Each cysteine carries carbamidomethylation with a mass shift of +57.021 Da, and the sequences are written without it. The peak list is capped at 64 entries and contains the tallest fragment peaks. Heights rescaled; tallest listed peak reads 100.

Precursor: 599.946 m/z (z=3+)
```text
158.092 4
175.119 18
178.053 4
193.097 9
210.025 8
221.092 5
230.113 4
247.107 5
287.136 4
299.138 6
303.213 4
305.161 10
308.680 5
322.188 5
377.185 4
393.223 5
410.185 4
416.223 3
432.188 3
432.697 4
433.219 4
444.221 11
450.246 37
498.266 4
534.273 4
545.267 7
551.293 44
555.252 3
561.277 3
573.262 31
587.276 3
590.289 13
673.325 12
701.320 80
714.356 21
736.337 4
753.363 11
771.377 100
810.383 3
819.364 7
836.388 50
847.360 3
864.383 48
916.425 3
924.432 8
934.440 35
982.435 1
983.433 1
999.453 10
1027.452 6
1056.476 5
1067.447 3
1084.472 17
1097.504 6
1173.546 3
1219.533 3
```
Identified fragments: y(7) (771.377) | b(6) (701.320) | a(7) (836.388) | b(7) (864.383) | y(5) (551.293) | y(4) (450.246) | y(8) (934.440) | b(5) (573.262) | y(6) (714.356) | y(1) (175.119) | b(9) (1084.472) | a(6) (673.325) | b(4) (444.221) | y(7)-H2O (753.363) | y(2)-NH3 (305.161) | a(8) (999.453) | internal YG-CO (193.097) | a(5) (545.267) | y(9) (1097.504) | b(8) (1027.452) | y(3) (393.223) | internal YG (221.092) | y(2) (322.188) | a(9) (1056.476) | y(4)-NH3 (433.219) | b(3)²⁺ (158.092) | internal TGA (230.113) | b(7)²⁺ (432.697) | b(5)²⁺ (287.136) | y(7)-H2O²⁺ (377.185) | y(8)-H2O (916.425) | b(5)-H2O (555.252) | b(7)-NH3 (847.360) | a(4) (416.223) | b(9)-NH3 (1067.447)
Putative IDs:
1) ARSEEQYYGYTGAFR (prob. 99%)
Elemental formula: C80H112N22O26 | Explained intensity: 87%

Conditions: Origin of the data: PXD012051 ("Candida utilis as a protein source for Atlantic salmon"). The specimen is from Salmo salar. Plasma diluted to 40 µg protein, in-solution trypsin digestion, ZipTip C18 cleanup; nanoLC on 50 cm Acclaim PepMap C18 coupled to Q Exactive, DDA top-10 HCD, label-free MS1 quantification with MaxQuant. Sample conditions: material: blood plasma. Cleavage enzyme: trypsin. Analysis was carried out on Q Exactive.